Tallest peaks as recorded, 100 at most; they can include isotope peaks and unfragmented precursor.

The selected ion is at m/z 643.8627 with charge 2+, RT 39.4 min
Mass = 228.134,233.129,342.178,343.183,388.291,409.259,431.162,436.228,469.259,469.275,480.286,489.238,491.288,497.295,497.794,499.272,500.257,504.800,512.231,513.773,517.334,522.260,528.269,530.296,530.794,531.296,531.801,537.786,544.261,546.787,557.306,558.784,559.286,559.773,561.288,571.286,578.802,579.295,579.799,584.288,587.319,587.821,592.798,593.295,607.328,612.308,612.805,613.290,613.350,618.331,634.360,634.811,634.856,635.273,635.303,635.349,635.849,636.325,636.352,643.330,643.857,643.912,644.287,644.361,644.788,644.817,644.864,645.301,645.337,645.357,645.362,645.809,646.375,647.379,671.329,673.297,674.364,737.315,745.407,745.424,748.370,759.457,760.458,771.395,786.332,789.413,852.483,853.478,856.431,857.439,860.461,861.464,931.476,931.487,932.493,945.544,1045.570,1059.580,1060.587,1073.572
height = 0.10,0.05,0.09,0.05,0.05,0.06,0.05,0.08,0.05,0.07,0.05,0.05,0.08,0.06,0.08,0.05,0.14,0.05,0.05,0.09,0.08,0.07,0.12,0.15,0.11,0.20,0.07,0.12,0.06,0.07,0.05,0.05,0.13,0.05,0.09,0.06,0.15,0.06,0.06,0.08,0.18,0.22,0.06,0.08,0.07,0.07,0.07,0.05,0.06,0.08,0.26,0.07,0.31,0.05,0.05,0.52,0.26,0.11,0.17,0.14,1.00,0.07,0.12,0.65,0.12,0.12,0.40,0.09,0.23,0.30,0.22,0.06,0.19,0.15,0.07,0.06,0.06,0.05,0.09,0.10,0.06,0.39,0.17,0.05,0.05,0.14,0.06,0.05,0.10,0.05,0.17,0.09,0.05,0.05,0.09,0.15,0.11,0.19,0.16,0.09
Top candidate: INNWIEEIKK
Estimated confidence: very high
Runners-up: none in contention
Monoisotopic mass: 1285.7030 Da; Precursor mass error: +6.1 ppm; Cleavages seen: 7 of 9; Organism: Phocaeicola dorei; Measured neutral mass: 1285.711 Da
Interpreted peaks:
228.134	b2
342.178	b3
388.291	y3
517.334	y4
530.296	y8++
530.794	y8++ isotope
578.802	y9-NH3++
587.319	y9++
587.821	y9++ isotope
634.856	parent-H2O++
635.349	parent-NH3++
635.849	parent-NH3++ isotope
636.352	parent-NH3++ 2nd isotope
643.857	parent++
644.361	parent++ isotope
644.864	parent++ 2nd isotope
646.375	y5
647.379	y5 isotope
759.457	y6
760.458	y6 isotope
945.544	y7
1059.580	y8
1060.587	y8 isotope

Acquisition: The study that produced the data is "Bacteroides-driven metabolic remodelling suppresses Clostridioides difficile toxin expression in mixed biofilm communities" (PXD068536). The sample derives from Phocaeicola dorei CL02T00C15. Sample conditions: strain: CL02T00C15; medium: SAB+ broth. Proteins were cut into peptides with trypsin. The instrument was timsTOF Pro.